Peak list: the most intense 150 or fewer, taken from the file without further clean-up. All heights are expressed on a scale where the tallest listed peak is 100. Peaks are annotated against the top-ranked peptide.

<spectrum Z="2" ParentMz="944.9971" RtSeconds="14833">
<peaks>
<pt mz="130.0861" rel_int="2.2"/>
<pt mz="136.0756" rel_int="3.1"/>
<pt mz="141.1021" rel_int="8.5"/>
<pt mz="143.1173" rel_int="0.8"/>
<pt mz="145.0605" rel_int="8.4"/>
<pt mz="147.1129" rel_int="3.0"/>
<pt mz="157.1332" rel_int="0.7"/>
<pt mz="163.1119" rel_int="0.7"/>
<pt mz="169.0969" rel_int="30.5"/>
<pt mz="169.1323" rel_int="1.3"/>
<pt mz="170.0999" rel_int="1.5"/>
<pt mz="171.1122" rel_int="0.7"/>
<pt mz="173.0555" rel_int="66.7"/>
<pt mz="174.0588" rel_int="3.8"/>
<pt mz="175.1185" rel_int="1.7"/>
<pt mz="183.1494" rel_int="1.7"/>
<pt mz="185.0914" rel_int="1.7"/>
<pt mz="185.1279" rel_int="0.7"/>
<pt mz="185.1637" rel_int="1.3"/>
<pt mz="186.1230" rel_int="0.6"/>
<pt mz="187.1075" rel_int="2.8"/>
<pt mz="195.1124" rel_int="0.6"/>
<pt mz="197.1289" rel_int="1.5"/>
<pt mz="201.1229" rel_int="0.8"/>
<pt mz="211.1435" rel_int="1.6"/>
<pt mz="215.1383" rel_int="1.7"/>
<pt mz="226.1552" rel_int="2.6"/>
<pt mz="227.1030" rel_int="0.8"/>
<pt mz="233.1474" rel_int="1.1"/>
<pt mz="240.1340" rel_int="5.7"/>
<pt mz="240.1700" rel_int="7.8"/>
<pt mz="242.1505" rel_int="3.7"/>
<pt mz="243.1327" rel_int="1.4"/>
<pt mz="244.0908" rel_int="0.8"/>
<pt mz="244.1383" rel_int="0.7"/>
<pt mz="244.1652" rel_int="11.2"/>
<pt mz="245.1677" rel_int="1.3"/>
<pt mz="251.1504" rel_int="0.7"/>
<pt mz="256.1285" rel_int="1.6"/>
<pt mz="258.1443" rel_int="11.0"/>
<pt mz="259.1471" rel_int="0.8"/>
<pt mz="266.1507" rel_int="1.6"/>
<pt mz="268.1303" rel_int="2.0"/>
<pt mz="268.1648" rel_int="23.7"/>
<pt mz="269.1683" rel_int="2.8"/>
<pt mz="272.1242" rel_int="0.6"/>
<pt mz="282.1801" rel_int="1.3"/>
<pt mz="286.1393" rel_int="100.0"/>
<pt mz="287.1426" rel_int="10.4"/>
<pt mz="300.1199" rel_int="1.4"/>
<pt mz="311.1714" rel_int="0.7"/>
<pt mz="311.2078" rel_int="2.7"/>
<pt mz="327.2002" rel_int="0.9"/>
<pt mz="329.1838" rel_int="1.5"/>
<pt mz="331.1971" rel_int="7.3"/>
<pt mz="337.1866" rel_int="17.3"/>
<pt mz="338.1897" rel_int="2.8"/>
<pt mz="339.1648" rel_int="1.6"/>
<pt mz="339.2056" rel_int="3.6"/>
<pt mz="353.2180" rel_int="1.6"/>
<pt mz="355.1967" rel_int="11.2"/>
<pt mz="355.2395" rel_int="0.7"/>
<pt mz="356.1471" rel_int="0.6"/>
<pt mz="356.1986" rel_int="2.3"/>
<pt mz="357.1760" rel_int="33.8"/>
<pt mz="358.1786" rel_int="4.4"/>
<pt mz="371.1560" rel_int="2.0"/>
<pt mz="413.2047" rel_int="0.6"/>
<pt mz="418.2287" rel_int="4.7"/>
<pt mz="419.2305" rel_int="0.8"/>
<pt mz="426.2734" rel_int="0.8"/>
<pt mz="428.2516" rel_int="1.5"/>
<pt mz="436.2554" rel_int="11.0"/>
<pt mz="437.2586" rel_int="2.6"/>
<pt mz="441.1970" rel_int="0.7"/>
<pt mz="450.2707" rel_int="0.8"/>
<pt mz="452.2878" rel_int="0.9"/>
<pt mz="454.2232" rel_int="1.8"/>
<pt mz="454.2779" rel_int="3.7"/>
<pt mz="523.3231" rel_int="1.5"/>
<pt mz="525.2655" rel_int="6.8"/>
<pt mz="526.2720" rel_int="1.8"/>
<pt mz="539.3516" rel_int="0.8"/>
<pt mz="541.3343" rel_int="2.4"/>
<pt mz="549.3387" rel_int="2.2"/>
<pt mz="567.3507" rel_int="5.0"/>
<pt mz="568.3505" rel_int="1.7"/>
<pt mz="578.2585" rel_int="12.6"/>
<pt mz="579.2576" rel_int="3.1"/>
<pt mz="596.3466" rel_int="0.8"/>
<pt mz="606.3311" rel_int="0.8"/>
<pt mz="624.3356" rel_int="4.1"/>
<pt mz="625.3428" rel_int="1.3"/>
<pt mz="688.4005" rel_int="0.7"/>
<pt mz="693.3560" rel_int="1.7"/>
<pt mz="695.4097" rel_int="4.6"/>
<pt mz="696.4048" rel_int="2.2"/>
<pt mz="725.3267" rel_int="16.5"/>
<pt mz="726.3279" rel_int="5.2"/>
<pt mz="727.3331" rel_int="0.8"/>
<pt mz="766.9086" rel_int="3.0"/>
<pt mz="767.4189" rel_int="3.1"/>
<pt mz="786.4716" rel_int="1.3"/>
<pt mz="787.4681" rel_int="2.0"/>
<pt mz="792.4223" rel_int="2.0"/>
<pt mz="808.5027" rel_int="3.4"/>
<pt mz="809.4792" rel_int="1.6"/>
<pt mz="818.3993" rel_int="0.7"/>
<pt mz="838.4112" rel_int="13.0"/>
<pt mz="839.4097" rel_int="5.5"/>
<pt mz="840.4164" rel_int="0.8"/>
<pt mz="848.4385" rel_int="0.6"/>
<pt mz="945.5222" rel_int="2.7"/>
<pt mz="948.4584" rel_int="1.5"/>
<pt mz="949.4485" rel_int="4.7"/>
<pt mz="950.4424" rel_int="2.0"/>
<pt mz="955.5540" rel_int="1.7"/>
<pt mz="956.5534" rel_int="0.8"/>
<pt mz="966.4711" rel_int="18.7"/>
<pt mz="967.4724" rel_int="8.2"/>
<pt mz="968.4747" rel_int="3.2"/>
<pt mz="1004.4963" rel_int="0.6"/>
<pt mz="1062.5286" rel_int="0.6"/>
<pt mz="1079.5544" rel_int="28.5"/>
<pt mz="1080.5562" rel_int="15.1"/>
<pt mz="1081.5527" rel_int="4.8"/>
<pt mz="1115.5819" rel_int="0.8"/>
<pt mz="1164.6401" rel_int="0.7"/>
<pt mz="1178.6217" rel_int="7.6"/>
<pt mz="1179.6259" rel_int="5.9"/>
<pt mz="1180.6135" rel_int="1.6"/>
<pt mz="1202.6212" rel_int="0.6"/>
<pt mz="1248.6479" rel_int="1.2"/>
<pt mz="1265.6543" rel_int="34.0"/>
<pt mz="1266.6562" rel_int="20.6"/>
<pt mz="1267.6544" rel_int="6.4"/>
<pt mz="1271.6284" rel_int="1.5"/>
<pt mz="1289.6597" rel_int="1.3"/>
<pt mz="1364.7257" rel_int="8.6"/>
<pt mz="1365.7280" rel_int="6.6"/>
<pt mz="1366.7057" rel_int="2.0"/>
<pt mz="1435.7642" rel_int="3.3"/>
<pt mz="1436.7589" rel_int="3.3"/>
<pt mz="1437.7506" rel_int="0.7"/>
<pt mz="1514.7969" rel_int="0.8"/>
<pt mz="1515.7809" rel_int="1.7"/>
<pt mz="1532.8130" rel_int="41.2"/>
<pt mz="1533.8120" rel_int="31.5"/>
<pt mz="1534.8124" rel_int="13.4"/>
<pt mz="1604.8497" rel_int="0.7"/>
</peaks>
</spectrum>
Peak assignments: y1 147.1129; y2 244.1652; y3 331.1971; y4 418.2287; y5 578.2585; y6 725.3267; y7 838.4112; y8 966.4711; y9 1079.5544; y10 1178.6217; y11 1265.6543; y12 1364.7257; y13 1435.7642; y14 1532.8130; y14^2+ 766.9086; b1 173.0555; b2 286.1393; b3 357.1760; b5 525.2655; b6 624.3356; y1-NH3 130.0861; y2-H2O 226.1552; y8-H2O 948.4584; y8-NH3 949.4485; y9-NH3 1062.5286; y14-H2O 1514.7969; y14-NH3 1515.7809; b2-H2O 268.1303; b3-H2O 339.1648; b7-H2O 693.3560; b8-H2O 792.4223; a1 145.0605; a2 258.1443; a3 329.1838; int(AP-CO) 141.1021; int(AV-CO) 143.1173; int(LA-CO) 157.1332; int(AP) 169.0969; int(AV) 171.1122; int(SP) 185.0914; int(LA) 185.1279; int(VS) 187.1075; int(APA) 240.1340; int(LQ) 242.1505; int(PAV) 268.1648; int(SSP) 272.1242; int(LAP) 282.1801; int(LAPA) 353.2180; int(PAVS) 355.1967; int(SVLQ) 428.2516; int(PAVSVL) 567.3507; int(AP) 13C 170.0999; b1 13C 174.0588; y2 13C 245.1677; a2 13C 259.1471; int(PAV) 13C 269.1683; b2 13C 287.1426; int(PAVS) 13C 356.1986; b3 13C 358.1786; y4 13C 419.2305; b5 13C 526.2720; int(PAVSVL) 13C 568.3505; y5 13C 579.2576; b6 13C 625.3428; y6 13C 726.3279; y6 13C2 727.3331; y7 13C 839.4097; y7 13C2 840.4164; y8 13C 967.4724; y8 13C2 968.4747; y9 13C 1080.5562; y9 13C2 1081.5527; y10 13C 1179.6259; y11 13C 1266.6562; y11 13C2 1267.6544; y12 13C 1365.7280; y13 13C 1436.7589; y13 13C2 1437.7506; y14 13C 1533.8120; y14 13C2 1534.8124
Potential peptides:
1. [Carbamyl]-ELAPAVSVLQLFC[Carbamidomethyl]SSPK [very high]
Monoisotopic mass: 1887.9764 Da; Precursor error: +1.7 ppm; Matched intensity: 84%; Bond coverage: 16 of 16

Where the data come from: The sample under study is from Homo sapiens. Sample details: material: cell line; strain: OVSAHO. Proteolytic enzyme: trypsin. The method of fragmentation was HCD.